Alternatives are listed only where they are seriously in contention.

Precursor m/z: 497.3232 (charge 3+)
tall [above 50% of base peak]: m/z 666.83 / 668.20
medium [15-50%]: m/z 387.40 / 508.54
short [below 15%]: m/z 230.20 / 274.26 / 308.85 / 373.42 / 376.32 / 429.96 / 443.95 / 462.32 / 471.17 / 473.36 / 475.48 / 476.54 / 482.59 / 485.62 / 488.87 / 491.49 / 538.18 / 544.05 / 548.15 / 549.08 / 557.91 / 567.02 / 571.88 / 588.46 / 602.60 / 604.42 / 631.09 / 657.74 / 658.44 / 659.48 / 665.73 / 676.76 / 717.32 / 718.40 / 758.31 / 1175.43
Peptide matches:
#1 (tmt)-GK(tmt)ELEVK(tmt) - 98%
Modifications: a TMT 6/10/11-plex tag on the N-terminus, a TMT 6/10/11-plex tag on K2 and a TMT 6/10/11-plex tag on K7
Elemental formula: C59[13C]12H123N12[15N]3O18
Error: -0.4 ppm
Intensity explained: 28%
Bond coverage: 5 of 6
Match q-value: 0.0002
Fragment annotation:
- 387.40: b3^2
- 508.54: b5^2
- 443.95: b4^2
- 475.48: y2
- 491.49: precursor-H2O^3
- 557.91: b6^2
- 376.32: y1
- 717.32: y4
- 604.42: y3
- 476.54: y2 isotope
- 549.08: b6-H2O^2
- 602.60: y6^2
- 718.40: y4 isotope

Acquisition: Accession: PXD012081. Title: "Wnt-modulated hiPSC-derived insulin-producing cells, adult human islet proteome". The sample under study is from Homo sapiens. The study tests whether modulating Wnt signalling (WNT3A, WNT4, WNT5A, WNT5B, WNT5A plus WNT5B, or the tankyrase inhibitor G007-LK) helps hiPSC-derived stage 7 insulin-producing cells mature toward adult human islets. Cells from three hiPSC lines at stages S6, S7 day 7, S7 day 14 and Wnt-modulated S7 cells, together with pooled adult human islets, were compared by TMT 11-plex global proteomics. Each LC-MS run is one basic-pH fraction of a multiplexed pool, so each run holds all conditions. Sample details: run type: fraction series; material: hiPSC-derived pancreatic endocrine cells and adult pancreatic islets (mixed in TMT pool); extract: basic pH reversed-phase peptide fraction. Proteins were subjected to digestion with trypsin. The peptide ions were fragmented by CID; the mass spectrometer was Orbitrap Fusion. MS2 resolution: low (0.5 m/z tolerance).